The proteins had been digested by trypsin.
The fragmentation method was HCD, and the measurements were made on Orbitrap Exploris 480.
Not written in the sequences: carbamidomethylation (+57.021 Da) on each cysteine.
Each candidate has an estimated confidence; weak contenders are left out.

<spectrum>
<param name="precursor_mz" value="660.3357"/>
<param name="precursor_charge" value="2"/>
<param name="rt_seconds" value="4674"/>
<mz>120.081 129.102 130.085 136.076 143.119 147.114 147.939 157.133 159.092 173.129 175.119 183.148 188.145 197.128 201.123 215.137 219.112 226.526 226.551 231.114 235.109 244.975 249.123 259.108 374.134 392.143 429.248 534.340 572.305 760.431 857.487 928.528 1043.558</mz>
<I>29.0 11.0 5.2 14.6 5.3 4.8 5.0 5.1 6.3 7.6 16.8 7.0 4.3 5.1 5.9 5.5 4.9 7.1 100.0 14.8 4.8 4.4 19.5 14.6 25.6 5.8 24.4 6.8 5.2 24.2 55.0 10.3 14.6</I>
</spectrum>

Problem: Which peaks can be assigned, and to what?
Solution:
- y1, 175.119
- y4, 534.340
- y6, 760.431
- y7, 857.487
- y7++, 429.248
- y8, 928.528
- y9, 1043.558
- b3, 392.143
- b2-H2O, 259.108
- b3-H2O, 374.134
- a2, 249.123
- imm F, 120.081

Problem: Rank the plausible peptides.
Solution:
  EFDAPPELVFR [99%]

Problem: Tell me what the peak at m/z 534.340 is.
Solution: Ion: y4. m/z: 534.340. Corresponds to the last 4 residues (LVFR), charge 1+.

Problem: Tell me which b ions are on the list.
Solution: b3.

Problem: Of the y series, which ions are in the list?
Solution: y1, y4, y6, y7, y8 and y9.